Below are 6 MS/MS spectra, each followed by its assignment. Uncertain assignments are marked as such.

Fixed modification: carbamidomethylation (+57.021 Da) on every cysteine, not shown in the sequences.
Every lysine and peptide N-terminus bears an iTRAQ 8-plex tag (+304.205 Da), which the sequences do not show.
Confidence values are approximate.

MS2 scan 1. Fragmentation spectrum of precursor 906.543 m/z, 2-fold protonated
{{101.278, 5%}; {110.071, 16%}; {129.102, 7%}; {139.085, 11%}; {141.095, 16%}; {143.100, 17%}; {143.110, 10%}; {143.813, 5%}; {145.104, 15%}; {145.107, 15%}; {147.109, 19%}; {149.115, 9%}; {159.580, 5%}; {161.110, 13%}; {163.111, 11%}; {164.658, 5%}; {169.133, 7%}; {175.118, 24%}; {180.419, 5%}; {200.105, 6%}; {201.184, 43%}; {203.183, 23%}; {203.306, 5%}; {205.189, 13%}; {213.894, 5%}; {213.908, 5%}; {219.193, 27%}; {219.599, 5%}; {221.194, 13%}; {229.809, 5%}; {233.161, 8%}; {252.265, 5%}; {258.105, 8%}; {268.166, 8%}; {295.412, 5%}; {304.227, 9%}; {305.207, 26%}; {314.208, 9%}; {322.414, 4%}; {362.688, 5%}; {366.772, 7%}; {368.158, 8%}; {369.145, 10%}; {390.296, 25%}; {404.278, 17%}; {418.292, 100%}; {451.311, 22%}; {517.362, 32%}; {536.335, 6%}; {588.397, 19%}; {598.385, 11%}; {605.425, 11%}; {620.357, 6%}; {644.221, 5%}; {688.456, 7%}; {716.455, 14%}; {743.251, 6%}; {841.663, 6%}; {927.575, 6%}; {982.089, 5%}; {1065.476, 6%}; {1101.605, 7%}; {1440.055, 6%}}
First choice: IVAQEGAGALFK, 0.99
What each peak is:
{{101.278, 5%} <unassigned>; {110.071, 16%} <unassigned>; {129.102, 7%} <unassigned>; {139.085, 11%} <unassigned>; {141.095, 16%} <unassigned>; {143.100, 17%} <unassigned>; {143.110, 10%} <unassigned>; {143.813, 5%} <unassigned>; {145.104, 15%} <unassigned>; {145.107, 15%} <unassigned>; {147.109, 19%} <unassigned>; {149.115, 9%} <unassigned>; {159.580, 5%} <unassigned>; {161.110, 13%} <unassigned>; {163.111, 11%} <unassigned>; {164.658, 5%} <unassigned>; {169.133, 7%} <unassigned>; {175.118, 24%} <unassigned>; {180.419, 5%} <unassigned>; {200.105, 6%} <unassigned>; {201.184, 43%} <unassigned>; {203.183, 23%} <unassigned>; {203.306, 5%} <unassigned>; {205.189, 13%} <unassigned>; {213.894, 5%} <unassigned>; {213.908, 5%} <unassigned>; {219.193, 27%} <unassigned>; {219.599, 5%} <unassigned>; {221.194, 13%} <unassigned>; {229.809, 5%} <unassigned>; {233.161, 8%} <unassigned>; {252.265, 5%} <unassigned>; {258.105, 8%} <EGA internal>; {268.166, 8%} <unassigned>; {295.412, 5%} <unassigned>; {304.227, 9%} <unassigned>; {305.207, 26%} <unassigned>; {314.208, 9%} <unassigned>; {322.414, 4%} <unassigned>; {362.688, 5%} <unassigned>; {366.772, 7%} <unassigned>; {368.158, 8%} <unassigned>; {369.145, 10%} <unassigned>; {390.296, 25%} <a1>; {404.278, 17%} <unassigned>; {418.292, 100%} <b1>; {451.311, 22%} <y1>; {517.362, 32%} <b2>; {536.335, 6%} <unassigned>; {588.397, 19%} <b3>; {598.385, 11%} <y2>; {605.425, 11%} <unassigned>; {620.357, 6%} <unassigned>; {644.221, 5%} <unassigned>; {688.456, 7%} <a4>; {716.455, 14%} <b4>; {743.251, 6%} <unassigned>; {841.663, 6%} <unassigned>; {927.575, 6%} <unassigned>; {982.089, 5%} <unassigned>; {1065.476, 6%} <unassigned>; {1101.605, 7%} <b9>; {1440.055, 6%} <unassigned>}

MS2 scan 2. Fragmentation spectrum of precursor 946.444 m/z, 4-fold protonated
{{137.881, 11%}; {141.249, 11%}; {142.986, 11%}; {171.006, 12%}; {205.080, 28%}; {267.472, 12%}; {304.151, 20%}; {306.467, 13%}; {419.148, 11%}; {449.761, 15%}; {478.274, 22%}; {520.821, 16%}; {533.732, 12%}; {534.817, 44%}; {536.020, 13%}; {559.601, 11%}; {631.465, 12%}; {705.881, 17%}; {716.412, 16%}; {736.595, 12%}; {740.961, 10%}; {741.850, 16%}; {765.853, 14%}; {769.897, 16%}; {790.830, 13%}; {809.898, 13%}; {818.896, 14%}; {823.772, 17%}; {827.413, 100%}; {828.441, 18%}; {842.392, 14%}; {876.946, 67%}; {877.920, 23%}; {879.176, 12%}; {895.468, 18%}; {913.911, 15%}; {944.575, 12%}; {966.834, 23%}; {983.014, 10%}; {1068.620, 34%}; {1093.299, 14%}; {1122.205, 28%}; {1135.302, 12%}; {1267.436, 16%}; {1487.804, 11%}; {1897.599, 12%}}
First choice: LIEHTGLPEDEDVPAKDES[+79.9663]PDTSDAEVDA, 0.65; alternatively LIEHTGLPEDEDVPAKDESPDTS[+79.9663]DAEVDA, 0.15; alternatively LIEHTGLPEDEDVPAKDESPDT[+79.9663]SDAEVDA, 0.05
What each peak is (top candidate):
{{137.881, 11%} <unassigned>; {141.249, 11%} <unassigned>; {142.986, 11%} <unassigned>; {171.006, 12%} <unassigned>; {205.080, 28%} <y2>; {267.472, 12%} <unassigned>; {304.151, 20%} <y3>; {306.467, 13%} <unassigned>; {419.148, 11%} <unassigned>; {449.761, 15%} <b5++>; {478.274, 22%} <b6++>; {520.821, 16%} <unassigned>; {533.732, 12%} <unassigned>; {534.817, 44%} <b7++>; {536.020, 13%} <unassigned>; {559.601, 11%} <unassigned>; {631.465, 12%} <unassigned>; {705.881, 17%} <unassigned>; {716.412, 16%} <unassigned>; {736.595, 12%} <unassigned>; {740.961, 10%} <unassigned>; {741.850, 16%} <unassigned>; {765.853, 14%} <unassigned>; {769.897, 16%} <b11++>; {790.830, 13%} <unassigned>; {809.898, 13%} <unassigned>; {818.896, 14%} <unassigned>; {823.772, 17%} <unassigned>; {827.413, 100%} <b12++>; {828.441, 18%} <unassigned>; {842.392, 14%} <unassigned>; {876.946, 67%} <b13++>; {877.920, 23%} <unassigned>; {879.176, 12%} <unassigned>; {895.468, 18%} <unassigned>; {913.911, 15%} <unassigned>; {944.575, 12%} <unassigned>; {966.834, 23%} <unassigned>; {983.014, 10%} <unassigned>; {1068.620, 34%} <b7>; {1093.299, 14%} <unassigned>; {1122.205, 28%} <unassigned>; {1135.302, 12%} <unassigned>; {1267.436, 16%} <unassigned>; {1487.804, 11%} <unassigned>; {1897.599, 12%} <unassigned>}

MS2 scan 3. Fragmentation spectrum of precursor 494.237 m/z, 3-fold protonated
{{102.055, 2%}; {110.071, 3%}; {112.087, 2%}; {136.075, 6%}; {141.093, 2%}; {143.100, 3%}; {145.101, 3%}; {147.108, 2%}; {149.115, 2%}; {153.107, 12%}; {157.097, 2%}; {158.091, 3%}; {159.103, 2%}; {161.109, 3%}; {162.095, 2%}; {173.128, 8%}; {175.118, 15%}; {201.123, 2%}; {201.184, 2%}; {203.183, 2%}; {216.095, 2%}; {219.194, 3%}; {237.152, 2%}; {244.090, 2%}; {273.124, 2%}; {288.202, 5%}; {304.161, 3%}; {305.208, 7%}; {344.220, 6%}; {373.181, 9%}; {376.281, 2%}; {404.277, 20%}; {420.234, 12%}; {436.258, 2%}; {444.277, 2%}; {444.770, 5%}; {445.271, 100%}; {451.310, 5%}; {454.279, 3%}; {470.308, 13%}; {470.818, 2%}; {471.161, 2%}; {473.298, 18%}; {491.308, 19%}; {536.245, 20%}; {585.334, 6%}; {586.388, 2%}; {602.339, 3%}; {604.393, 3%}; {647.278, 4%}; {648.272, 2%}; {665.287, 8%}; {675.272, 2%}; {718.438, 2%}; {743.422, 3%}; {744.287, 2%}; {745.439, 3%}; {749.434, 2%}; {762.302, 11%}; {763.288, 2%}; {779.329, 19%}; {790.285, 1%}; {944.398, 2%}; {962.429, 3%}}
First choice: VSLNEYS[+79.9663]ER, 0.99
What each peak is:
{{102.055, 2%} <immonium E>; {110.071, 3%} <unassigned>; {112.087, 2%} <immonium R-NH3>; {136.075, 6%} <immonium Y>; {141.093, 2%} <unassigned>; {143.100, 3%} <unassigned>; {145.101, 3%} <unassigned>; {147.108, 2%} <unassigned>; {149.115, 2%} <unassigned>; {153.107, 12%} <unassigned>; {157.097, 2%} <unassigned>; {158.091, 3%} <y1-NH3>; {159.103, 2%} <unassigned>; {161.109, 3%} <unassigned>; {162.095, 2%} <unassigned>; {173.128, 8%} <unassigned>; {175.118, 15%} <y1>; {201.123, 2%} <unassigned>; {201.184, 2%} <unassigned>; {203.183, 2%} <unassigned>; {216.095, 2%} <unassigned>; {219.194, 3%} <unassigned>; {237.152, 2%} <unassigned>; {244.090, 2%} <unassigned>; {273.124, 2%} <unassigned>; {288.202, 5%} <unassigned>; {304.161, 3%} <y2>; {305.208, 7%} <unassigned>; {344.220, 6%} <unassigned>; {373.181, 9%} <y3-H3PO4>; {376.281, 2%} <a1>; {404.277, 20%} <b1>; {420.234, 12%} <unassigned>; {436.258, 2%} <unassigned>; {444.277, 2%} <unassigned>; {444.770, 5%} <unassigned>; {445.271, 100%} <unassigned>; {451.310, 5%} <unassigned>; {454.279, 3%} <unassigned>; {470.308, 13%} <unassigned>; {470.818, 2%} <unassigned>; {471.161, 2%} <y3>; {473.298, 18%} <b2-H2O>; {491.308, 19%} <b2>; {536.245, 20%} <y4-H3PO4>; {585.334, 6%} <unassigned>; {586.388, 2%} <b3-H2O>; {602.339, 3%} <unassigned>; {604.393, 3%} <b3>; {647.278, 4%} <unassigned>; {648.272, 2%} <unassigned>; {665.287, 8%} <y5-H3PO4>; {675.272, 2%} <unassigned>; {718.438, 2%} <b4>; {743.422, 3%} <unassigned>; {744.287, 2%} <unassigned>; {745.439, 3%} <unassigned>; {749.434, 2%} <unassigned>; {762.302, 11%} <unassigned>; {763.288, 2%} <unassigned>; {779.329, 19%} <y6-H3PO4>; {790.285, 1%} <unassigned>; {944.398, 2%} <unassigned>; {962.429, 3%} <unassigned>}

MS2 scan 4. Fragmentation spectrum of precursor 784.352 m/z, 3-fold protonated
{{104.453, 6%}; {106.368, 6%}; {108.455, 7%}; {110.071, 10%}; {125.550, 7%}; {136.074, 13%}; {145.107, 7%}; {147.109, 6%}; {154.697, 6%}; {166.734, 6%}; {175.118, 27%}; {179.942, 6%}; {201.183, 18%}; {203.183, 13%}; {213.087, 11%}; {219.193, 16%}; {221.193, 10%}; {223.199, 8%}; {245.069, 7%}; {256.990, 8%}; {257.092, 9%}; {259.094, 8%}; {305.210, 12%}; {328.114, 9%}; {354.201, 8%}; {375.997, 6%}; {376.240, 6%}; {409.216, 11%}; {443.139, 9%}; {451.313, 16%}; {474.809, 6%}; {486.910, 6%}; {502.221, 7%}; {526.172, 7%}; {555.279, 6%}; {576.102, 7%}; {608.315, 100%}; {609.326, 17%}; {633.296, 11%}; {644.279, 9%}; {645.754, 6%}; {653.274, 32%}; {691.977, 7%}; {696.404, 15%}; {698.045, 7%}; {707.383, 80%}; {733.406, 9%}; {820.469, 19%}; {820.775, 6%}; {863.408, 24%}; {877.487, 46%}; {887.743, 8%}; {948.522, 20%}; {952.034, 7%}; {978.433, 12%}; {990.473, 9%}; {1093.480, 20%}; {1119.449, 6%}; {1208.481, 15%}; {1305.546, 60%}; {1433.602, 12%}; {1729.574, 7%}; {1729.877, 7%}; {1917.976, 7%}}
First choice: STDVLGAPDDDT[+79.9663]FSHSFR, 0.55; alternatively STDVLGAPDDDTFS[+79.9663]HSFR, 0.45
What each peak is (top candidate):
{{104.453, 6%} <unassigned>; {106.368, 6%} <unassigned>; {108.455, 7%} <unassigned>; {110.071, 10%} <immonium H>; {125.550, 7%} <unassigned>; {136.074, 13%} <unassigned>; {145.107, 7%} <unassigned>; {147.109, 6%} <unassigned>; {154.697, 6%} <unassigned>; {166.734, 6%} <unassigned>; {175.118, 27%} <y1>; {179.942, 6%} <unassigned>; {201.183, 18%} <unassigned>; {203.183, 13%} <unassigned>; {213.087, 11%} <PD internal>; {219.193, 16%} <unassigned>; {221.193, 10%} <unassigned>; {223.199, 8%} <unassigned>; {245.069, 7%} <unassigned>; {256.990, 8%} <unassigned>; {257.092, 9%} <unassigned>; {259.094, 8%} <unassigned>; {305.210, 12%} <tag ion>; {328.114, 9%} <PDD internal>; {354.201, 8%} <unassigned>; {375.997, 6%} <unassigned>; {376.240, 6%} <unassigned>; {409.216, 11%} <y3>; {443.139, 9%} <PDDD internal>; {451.313, 16%} <unassigned>; {474.809, 6%} <unassigned>; {486.910, 6%} <unassigned>; {502.221, 7%} <unassigned>; {526.172, 7%} <unassigned>; {555.279, 6%} <unassigned>; {576.102, 7%} <unassigned>; {608.315, 100%} <b3>; {609.326, 17%} <unassigned>; {633.296, 11%} <unassigned>; {644.279, 9%} <unassigned>; {645.754, 6%} <unassigned>; {653.274, 32%} <y11-H3PO4++>; {691.977, 7%} <unassigned>; {696.404, 15%} <unassigned>; {698.045, 7%} <unassigned>; {707.383, 80%} <b4>; {733.406, 9%} <unassigned>; {820.469, 19%} <b5>; {820.775, 6%} <unassigned>; {863.408, 24%} <y7-H3PO4>; {877.487, 46%} <b6>; {887.743, 8%} <unassigned>; {948.522, 20%} <b7>; {952.034, 7%} <unassigned>; {978.433, 12%} <y8-H3PO4>; {990.473, 9%} <unassigned>; {1093.480, 20%} <unassigned>; {1119.449, 6%} <unassigned>; {1208.481, 15%} <y10-H3PO4>; {1305.546, 60%} <y11-H3PO4>; {1433.602, 12%} <y13-H3PO4>; {1729.574, 7%} <unassigned>; {1729.877, 7%} <unassigned>; {1917.976, 7%} <unassigned>}

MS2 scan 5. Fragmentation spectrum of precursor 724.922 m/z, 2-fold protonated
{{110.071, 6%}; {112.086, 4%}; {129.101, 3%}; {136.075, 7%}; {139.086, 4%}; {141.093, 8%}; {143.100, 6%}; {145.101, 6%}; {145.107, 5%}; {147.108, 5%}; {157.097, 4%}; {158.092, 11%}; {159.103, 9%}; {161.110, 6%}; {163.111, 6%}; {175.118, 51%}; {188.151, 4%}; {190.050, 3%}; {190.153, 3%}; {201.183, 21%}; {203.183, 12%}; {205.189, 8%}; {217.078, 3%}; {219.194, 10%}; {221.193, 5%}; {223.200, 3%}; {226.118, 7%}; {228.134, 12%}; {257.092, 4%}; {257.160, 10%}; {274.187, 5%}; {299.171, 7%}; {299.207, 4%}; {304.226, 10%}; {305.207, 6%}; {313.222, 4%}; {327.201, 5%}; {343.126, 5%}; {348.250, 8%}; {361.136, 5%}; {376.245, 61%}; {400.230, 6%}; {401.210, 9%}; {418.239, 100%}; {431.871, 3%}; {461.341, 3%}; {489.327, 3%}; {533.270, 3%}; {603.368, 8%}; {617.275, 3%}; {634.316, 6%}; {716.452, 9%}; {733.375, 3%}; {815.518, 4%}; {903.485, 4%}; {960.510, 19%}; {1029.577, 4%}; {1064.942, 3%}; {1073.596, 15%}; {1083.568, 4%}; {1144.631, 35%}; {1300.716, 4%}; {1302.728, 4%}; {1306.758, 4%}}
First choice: AIGGLVTDGSVR, 0.99
What each peak is:
{{110.071, 6%} <unassigned>; {112.086, 4%} <immonium R-NH3>; {129.101, 3%} <unassigned>; {136.075, 7%} <unassigned>; {139.086, 4%} <unassigned>; {141.093, 8%} <unassigned>; {143.100, 6%} <unassigned>; {145.101, 6%} <unassigned>; {145.107, 5%} <unassigned>; {147.108, 5%} <unassigned>; {157.097, 4%} <unassigned>; {158.092, 11%} <y1-NH3>; {159.103, 9%} <unassigned>; {161.110, 6%} <unassigned>; {163.111, 6%} <unassigned>; {175.118, 51%} <y1>; {188.151, 4%} <unassigned>; {190.050, 3%} <unassigned>; {190.153, 3%} <unassigned>; {201.183, 21%} <unassigned>; {203.183, 12%} <unassigned>; {205.189, 8%} <unassigned>; {217.078, 3%} <unassigned>; {219.194, 10%} <unassigned>; {221.193, 5%} <unassigned>; {223.200, 3%} <unassigned>; {226.118, 7%} <unassigned>; {228.134, 12%} <IGG internal>; {257.092, 4%} <unassigned>; {257.160, 10%} <y2-NH3>; {274.187, 5%} <y2>; {299.171, 7%} <unassigned>; {299.207, 4%} <unassigned>; {304.226, 10%} <unassigned>; {305.207, 6%} <unassigned>; {313.222, 4%} <unassigned>; {327.201, 5%} <GGLV internal>; {343.126, 5%} <unassigned>; {348.250, 8%} <a1>; {361.136, 5%} <TDGS internal>; {376.245, 61%} <b1>; {400.230, 6%} <y4-H2O>; {401.210, 9%} <y4-NH3>; {418.239, 100%} <y4>; {431.871, 3%} <unassigned>; {461.341, 3%} <a2>; {489.327, 3%} <b2>; {533.270, 3%} <y5>; {603.368, 8%} <b4>; {617.275, 3%} <y6-NH3>; {634.316, 6%} <y6>; {716.452, 9%} <b5>; {733.375, 3%} <y7>; {815.518, 4%} <b6>; {903.485, 4%} <y9>; {960.510, 19%} <y10>; {1029.577, 4%} <unassigned>; {1064.942, 3%} <unassigned>; {1073.596, 15%} <y11>; {1083.568, 4%} <unassigned>; {1144.631, 35%} <unassigned>; {1300.716, 4%} <unassigned>; {1302.728, 4%} <unassigned>; {1306.758, 4%} <unassigned>}

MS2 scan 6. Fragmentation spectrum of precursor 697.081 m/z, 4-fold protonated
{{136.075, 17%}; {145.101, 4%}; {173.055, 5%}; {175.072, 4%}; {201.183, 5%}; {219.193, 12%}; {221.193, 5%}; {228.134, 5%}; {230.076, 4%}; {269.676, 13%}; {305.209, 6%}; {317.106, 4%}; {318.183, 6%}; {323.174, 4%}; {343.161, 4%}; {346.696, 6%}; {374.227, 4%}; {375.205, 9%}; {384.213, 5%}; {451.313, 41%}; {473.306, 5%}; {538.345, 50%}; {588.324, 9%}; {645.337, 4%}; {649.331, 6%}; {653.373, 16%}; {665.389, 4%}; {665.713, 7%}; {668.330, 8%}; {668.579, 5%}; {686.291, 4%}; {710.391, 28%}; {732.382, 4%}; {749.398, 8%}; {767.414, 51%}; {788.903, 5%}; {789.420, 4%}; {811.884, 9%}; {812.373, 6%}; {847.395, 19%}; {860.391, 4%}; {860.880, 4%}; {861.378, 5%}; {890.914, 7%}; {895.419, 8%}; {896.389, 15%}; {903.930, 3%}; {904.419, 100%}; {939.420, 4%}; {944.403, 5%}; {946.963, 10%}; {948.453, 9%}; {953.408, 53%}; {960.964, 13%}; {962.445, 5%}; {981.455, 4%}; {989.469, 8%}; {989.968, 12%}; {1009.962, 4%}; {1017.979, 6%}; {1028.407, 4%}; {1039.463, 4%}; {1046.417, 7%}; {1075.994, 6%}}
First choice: S[+79.9663]VDGSSEYPREEANLGGDSK, 0.99
What each peak is:
{{136.075, 17%} <immonium Y>; {145.101, 4%} <unassigned>; {173.055, 5%} <DG internal>; {175.072, 4%} <unassigned>; {201.183, 5%} <unassigned>; {219.193, 12%} <unassigned>; {221.193, 5%} <unassigned>; {228.134, 5%} <NL internal>; {230.076, 4%} <GGD internal>; {269.676, 13%} <y2++>; {305.209, 6%} <tag ion>; {317.106, 4%} <GGDS internal>; {318.183, 6%} <y3-H2O++>; {323.174, 4%} <unassigned>; {343.161, 4%} <LGGD internal>; {346.696, 6%} <y4-H2O++>; {374.227, 4%} <unassigned>; {375.205, 9%} <y5-H2O++>; {384.213, 5%} <y5++>; {451.313, 41%} <y1>; {473.306, 5%} <b2-H3PO4>; {538.345, 50%} <y2>; {588.324, 9%} <b3-H3PO4>; {645.337, 4%} <b4-H3PO4>; {649.331, 6%} <unassigned>; {653.373, 16%} <y3>; {665.389, 4%} <unassigned>; {665.713, 7%} <unassigned>; {668.330, 8%} <unassigned>; {668.579, 5%} <unassigned>; {686.291, 4%} <b3>; {710.391, 28%} <y4>; {732.382, 4%} <b5-H3PO4>; {749.398, 8%} <y5-H2O>; {767.414, 51%} <y5>; {788.903, 5%} <y12++>; {789.420, 4%} <unassigned>; {811.884, 9%} <b12-H3PO4++>; {812.373, 6%} <unassigned>; {847.395, 19%} <b13-H3PO4++>; {860.391, 4%} <unassigned>; {860.880, 4%} <b12++>; {861.378, 5%} <b12++ M+1>; {890.914, 7%} <unassigned>; {895.419, 8%} <unassigned>; {896.389, 15%} <b13++>; {903.930, 3%} <unassigned>; {904.419, 100%} <b14-H3PO4++>; {939.420, 4%} <unassigned>; {944.403, 5%} <b14-H2O++>; {946.963, 10%} <unassigned>; {948.453, 9%} <b7-H3PO4>; {953.408, 53%} <b14++>; {960.964, 13%} <b15-H3PO4++>; {962.445, 5%} <unassigned>; {981.455, 4%} <unassigned>; {989.469, 8%} <b16-H3PO4++>; {989.968, 12%} <b16-H3PO4++ M+1>; {1009.962, 4%} <b15++>; {1017.979, 6%} <b17-H3PO4++>; {1028.407, 4%} <b7-H2O>; {1039.463, 4%} <unassigned>; {1046.417, 7%} <b7>; {1075.994, 6%} <unassigned>}

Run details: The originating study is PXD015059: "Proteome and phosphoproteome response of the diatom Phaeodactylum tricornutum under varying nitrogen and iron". Biological source: Phaeodactylum tricornutum. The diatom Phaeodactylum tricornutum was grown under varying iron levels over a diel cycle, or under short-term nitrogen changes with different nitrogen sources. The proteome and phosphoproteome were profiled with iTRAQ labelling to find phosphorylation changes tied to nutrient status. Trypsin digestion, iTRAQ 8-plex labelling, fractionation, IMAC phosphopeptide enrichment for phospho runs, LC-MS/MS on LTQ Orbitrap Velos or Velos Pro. Peptides were generated by digestion with trypsin. These spectra were measured on LTQ Orbitrap Velos.